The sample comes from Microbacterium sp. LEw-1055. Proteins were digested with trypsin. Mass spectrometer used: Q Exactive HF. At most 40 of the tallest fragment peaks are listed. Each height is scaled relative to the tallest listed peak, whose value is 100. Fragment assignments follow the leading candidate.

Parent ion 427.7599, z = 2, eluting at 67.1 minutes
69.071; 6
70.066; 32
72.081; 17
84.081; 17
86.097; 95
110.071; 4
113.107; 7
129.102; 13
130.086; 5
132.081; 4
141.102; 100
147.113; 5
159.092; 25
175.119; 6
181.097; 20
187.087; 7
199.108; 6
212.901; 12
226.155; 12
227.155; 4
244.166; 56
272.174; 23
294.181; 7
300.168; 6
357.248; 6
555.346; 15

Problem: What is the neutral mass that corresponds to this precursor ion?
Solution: 853.505 Da, the result of (m/z minus 1.00728) times 2.

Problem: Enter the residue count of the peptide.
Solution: A total of 7 residues.

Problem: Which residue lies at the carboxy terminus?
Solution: It is lysine (K).

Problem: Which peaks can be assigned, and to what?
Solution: immonium P 70.07, immonium K-17 84.08, immonium L/I 86.10, y1-18 129.10, y1-17 130.09, y1 147.11, immonium W 159.09, internal PT-18 181.10, internal PT 199.11, y2-18 226.16, y2 244.17, a2 272.17, b2 300.17, y3 357.25, y5 555.35

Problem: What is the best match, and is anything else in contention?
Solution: IWPTLPK (0.99)

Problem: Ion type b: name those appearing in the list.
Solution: b2.

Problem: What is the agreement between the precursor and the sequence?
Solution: The mass error is -1.1 ppm, as the calculated m/z is 427.7604.

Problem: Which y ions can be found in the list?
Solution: y1, y2, y3 and y5.

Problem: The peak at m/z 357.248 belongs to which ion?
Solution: m/z 357.248 is due to y3, that is, the last 3 residues (LPK), charge 1+.